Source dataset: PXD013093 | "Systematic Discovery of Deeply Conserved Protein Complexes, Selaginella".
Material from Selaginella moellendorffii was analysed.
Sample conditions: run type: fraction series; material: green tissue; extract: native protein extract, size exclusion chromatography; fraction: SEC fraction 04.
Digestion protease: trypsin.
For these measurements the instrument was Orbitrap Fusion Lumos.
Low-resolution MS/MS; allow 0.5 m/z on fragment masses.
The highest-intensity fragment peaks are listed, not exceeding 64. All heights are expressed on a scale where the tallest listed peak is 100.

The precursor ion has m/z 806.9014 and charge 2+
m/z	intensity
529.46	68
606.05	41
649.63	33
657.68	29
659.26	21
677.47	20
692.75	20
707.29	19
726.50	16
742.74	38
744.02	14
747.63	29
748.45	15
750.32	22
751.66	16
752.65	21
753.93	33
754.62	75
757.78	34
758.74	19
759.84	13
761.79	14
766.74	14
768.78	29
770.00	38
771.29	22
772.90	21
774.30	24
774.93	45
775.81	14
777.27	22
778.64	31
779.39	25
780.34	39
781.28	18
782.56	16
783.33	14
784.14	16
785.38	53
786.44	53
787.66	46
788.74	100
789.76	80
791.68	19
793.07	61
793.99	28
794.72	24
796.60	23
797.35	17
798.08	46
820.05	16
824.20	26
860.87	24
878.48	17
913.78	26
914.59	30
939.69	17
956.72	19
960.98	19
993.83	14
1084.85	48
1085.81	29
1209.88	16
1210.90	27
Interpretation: VTDSPSLQQQPQER
P(correct): 0.99
Modified residues: none
Elemental formula: C66H109N21O26
Calculated monoisotopic mass: 1611.7853 Da
Precursor error: +1.8 ppm
Bond coverage: 8 of 13
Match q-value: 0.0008
Precursor neutral mass: 1611.788 Da
Stretches of unproven order: P5-L7, P11-R14
Matched peaks:
529.46,y(4)
785.38,y(6)
1084.85,b(10)
798.08,precursor-H2O++
606.05,y(10)++
757.78,y(13)++
649.63,y(11)++
1085.81,b(10) 13C
657.68,y(5)
1210.90,y(10)
913.78,y(7)
707.29,y(12)++
956.72,b(9)
939.69,b(9)-NH3